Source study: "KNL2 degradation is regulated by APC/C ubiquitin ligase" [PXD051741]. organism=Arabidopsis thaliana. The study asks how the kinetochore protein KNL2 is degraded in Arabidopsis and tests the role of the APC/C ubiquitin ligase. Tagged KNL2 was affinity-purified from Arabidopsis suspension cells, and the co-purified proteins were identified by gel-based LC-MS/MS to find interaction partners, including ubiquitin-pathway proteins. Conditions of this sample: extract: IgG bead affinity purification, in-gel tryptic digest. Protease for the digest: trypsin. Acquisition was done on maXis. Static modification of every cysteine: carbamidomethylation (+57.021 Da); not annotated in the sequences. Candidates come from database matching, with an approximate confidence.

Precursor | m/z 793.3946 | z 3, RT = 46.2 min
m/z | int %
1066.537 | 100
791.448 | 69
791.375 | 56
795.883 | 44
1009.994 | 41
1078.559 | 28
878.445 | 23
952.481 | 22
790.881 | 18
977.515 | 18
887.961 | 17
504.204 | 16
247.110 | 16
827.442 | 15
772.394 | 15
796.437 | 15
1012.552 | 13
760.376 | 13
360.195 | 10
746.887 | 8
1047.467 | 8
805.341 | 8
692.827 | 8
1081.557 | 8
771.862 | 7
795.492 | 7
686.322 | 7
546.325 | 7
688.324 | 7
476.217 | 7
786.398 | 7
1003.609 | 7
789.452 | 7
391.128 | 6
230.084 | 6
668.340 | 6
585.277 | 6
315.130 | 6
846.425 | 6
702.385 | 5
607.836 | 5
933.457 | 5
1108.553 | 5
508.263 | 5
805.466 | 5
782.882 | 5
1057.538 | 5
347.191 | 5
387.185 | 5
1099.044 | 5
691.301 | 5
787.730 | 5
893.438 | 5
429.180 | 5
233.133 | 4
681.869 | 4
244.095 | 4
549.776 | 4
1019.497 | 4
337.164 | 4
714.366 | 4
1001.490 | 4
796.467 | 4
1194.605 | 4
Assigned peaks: y_19²⁺ 1066.537, y_18²⁺ 1009.994, y_17²⁺ 952.481, y_16²⁺ 887.961, b_2 247.110, y_7 827.442, y_9 1012.552, y_20³⁺ 760.376, b_3 360.195, b_7 805.341, y_19-H2O²⁺ 1057.538, y_3 347.191, b_6 691.301, prec-NH3³⁺ 787.730, y_18-NH3²⁺ 1001.490
Potential peptides:
1) VM(ox)IDESNLADYVGKPVFHAEK: 90%
Mods: oxidation on M2; Elemental formula: C106H164N26O34S; Bond coverage: 10 of 20; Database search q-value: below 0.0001; Precursor neutral mass: 2377.162 Da